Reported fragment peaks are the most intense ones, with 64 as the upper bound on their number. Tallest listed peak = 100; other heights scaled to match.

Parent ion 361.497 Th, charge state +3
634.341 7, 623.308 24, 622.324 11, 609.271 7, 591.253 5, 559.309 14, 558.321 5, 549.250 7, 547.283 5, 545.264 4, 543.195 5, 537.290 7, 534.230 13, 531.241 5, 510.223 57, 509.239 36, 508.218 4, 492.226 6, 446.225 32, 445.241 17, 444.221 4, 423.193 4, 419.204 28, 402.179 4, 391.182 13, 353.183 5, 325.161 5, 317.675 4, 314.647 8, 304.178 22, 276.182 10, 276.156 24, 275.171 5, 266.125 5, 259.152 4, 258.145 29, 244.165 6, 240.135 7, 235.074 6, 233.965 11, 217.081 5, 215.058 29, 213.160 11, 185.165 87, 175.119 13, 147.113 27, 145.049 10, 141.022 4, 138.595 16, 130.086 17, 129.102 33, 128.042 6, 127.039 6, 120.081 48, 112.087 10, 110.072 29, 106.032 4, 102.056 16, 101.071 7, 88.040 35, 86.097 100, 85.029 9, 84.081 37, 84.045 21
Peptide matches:
  RFN(deam)DGTDEK (prob. 99%)
Mods: deamidation on N3
Chemical formula: C44H67N13O19
Calculated monoisotopic mass: 1081.4676 Da
Explained intensity: 39%
Protein match: ATP synthase F(1) complex subunit alpha, mitochondrial (Atp5f1a, Q03265)
Location: 231-239
Neutral mass: 1081.469 Da
Annotation: y1 147.113, y2 276.156, y3 391.182, y4 492.226, y5 549.250, b2 304.178, b3 419.204, b4 534.230, b5 591.253, y1-H2O 129.102, y1-NH3 130.086, y2-H2O 258.145, y5-H2O 531.241, y5-H2O(2+) 266.125, b3-NH3 402.179, a2 276.182, imm(E-H2O) 84.045, imm(K-NH3) 84.081, imm(D) 88.040, imm(E) 102.056, imm(R-NH3) 112.087, imm(F) 120.081

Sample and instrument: The sample comes from Mus musculus. Recorded for this sample: genotype: wild type. Proteins were cut into peptides with trypsin. Acquisition: HCD on Q Exactive Plus.